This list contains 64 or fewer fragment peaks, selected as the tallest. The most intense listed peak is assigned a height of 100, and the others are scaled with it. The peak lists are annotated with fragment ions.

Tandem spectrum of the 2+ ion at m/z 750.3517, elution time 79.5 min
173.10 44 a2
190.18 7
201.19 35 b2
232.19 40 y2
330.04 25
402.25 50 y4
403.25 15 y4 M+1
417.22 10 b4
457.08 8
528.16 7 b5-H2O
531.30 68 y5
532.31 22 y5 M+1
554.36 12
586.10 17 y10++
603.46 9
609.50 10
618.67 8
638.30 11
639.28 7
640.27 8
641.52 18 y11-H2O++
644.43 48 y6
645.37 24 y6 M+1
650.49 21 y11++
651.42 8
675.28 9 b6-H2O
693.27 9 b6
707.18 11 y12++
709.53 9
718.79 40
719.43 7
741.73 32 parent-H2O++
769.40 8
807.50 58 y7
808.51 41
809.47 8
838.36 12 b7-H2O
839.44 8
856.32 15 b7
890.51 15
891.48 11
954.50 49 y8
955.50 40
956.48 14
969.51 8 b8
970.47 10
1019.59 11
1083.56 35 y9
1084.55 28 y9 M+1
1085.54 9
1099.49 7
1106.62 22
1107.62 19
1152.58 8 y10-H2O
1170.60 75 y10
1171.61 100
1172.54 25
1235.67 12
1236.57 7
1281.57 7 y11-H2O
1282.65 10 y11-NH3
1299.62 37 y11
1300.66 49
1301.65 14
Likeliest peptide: SLESEM[Oxidation]YLEGLGR
Assignment confidence: 90%
Could also be: none
Mods: oxidation on M6
Calculated monoisotopic mass: 1498.6974 Da
Backbone bonds with an ion: 10 of 12
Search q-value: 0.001
Protein: Centriole and centriolar satellite protein OFD1 (OFD1, O75665)
Residues: 745-757
Order not shown by the fragments: G10-L11, G12-R13

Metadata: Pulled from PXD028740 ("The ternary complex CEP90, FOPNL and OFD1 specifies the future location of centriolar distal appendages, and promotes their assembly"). The sample was obtained from Homo sapiens. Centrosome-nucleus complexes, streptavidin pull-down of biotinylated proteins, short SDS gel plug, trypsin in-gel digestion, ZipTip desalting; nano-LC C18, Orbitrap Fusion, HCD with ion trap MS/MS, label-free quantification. Conditions of this sample: strain: HEK293 Flp-In T-REx; material: centrosome-nucleus complexes; extract: streptavidin pull-down (BioID). Enzyme: trypsin. The spectra come from Orbitrap Fusion, and fragmentation was by CID. Low-resolution MS/MS; allow 0.5 m/z on fragment masses.